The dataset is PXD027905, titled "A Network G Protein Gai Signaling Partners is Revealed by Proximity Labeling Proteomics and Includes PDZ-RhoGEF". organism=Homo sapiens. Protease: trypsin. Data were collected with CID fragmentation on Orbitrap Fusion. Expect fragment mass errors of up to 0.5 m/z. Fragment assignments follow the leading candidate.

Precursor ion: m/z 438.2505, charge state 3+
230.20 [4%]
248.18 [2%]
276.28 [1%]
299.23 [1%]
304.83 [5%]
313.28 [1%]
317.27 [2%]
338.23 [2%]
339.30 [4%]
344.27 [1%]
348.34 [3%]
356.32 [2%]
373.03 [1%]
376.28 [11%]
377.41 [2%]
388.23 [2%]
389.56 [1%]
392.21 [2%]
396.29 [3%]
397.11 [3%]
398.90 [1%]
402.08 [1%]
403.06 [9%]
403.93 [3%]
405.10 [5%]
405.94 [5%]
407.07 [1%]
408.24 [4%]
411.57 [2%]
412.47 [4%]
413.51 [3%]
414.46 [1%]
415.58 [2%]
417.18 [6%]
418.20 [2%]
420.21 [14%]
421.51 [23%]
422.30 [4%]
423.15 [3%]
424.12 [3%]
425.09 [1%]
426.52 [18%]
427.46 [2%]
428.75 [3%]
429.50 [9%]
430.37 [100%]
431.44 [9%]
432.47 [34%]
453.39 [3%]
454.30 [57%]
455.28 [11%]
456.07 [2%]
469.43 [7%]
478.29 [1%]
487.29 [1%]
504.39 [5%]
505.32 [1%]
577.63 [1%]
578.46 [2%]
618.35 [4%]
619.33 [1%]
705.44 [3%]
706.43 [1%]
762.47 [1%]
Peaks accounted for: [(376.28, "y1"), (504.39, "y2"), (618.35, "y3"), (705.44, "y4"), (430.37, "y6^2+"), (454.30, "b2"), (304.83, "b4^2+"), (348.34, "b5^2+"), (469.43, "b7^2+"), (421.51, "y6-18^2+"), (432.47, "p-18^3+"), (377.41, "y1 iso1"), (455.28, "b2 iso1"), (505.32, "y2 iso1"), (619.33, "y3 iso1"), (706.43, "y4 iso1")]
Call: (tmt)-SHPGSNQK(tmt), high, 99%
Modifications: a TMT 6/10/11-plex tag on the N-terminus and a TMT 6/10/11-plex tag on K8
Error: -0.3 ppm
Matched intensity: 63%
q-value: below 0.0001
Protein match: Phospholipid-transporting ATPase ABCA1 (ABCA1, O95477)
Species: Homo sapiens
Precursor neutral mass: 1311.730 Da
Order taken from the database: S1-H2, P3-G4